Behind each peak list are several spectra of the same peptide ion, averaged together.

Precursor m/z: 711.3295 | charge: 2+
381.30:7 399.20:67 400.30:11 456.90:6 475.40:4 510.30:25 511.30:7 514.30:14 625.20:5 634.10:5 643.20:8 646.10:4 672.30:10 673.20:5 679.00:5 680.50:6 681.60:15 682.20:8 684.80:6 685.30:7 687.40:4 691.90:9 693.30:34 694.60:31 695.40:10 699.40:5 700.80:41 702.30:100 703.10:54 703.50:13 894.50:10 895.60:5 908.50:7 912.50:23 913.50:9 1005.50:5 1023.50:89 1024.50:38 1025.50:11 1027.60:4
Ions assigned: 702.30 is p-H2O^2, 1023.50 is b8, 399.20 is y3, 1024.50 is b8 iso1, 510.30 is b4, 912.50 is y7, 514.30 is y4, 400.30 is y3 iso1, 894.50 is y7-H2O, 913.50 is y7 iso1, 643.20 is y5 or y10^2, 908.50 is b7, 511.30 is b4 iso1, 456.90 is y7^2, 895.60 is y7-H2O iso1, 1005.50 is b8-H2O, 1027.60 is y8
Hits:
1. HQEDLREDHSR (almost certain, 99%)
Modified residues: none | Matched intensity: 59% | Protein: Asialoglycoprotein receptor 1 (Asgr1, P02706) | Residues whose order the peaks leave open: H1-E3, L5-E7, H9-R11

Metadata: The sample was taken from Rattus norvegicus. Fragmentation: CID. Fragments were measured at unit resolution, so match them within 0.5 m/z.